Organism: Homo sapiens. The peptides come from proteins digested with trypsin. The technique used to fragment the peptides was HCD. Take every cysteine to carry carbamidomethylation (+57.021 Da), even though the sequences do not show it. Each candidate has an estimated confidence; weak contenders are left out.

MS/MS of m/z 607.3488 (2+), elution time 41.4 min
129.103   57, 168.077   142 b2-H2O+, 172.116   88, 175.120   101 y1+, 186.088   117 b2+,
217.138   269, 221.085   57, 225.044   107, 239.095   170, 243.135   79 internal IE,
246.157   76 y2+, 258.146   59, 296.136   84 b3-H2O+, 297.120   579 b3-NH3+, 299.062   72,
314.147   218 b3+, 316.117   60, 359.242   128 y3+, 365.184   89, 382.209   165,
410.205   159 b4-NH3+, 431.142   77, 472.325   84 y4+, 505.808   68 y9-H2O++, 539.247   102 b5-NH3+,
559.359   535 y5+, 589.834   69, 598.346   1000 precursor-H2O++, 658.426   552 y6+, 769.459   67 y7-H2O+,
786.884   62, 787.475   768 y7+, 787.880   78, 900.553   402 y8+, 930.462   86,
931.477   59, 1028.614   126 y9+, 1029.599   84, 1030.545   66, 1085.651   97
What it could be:
* QGQIEVSILAR | 99%
PTMs: none
Chemical formula: C52H92N16O17
Calculated mass: 1212.6826 Da
Error: +0.3 ppm
Explained intensity: 74%
Cleavages seen: 9 of 10
Order taken from the database: Q1-G2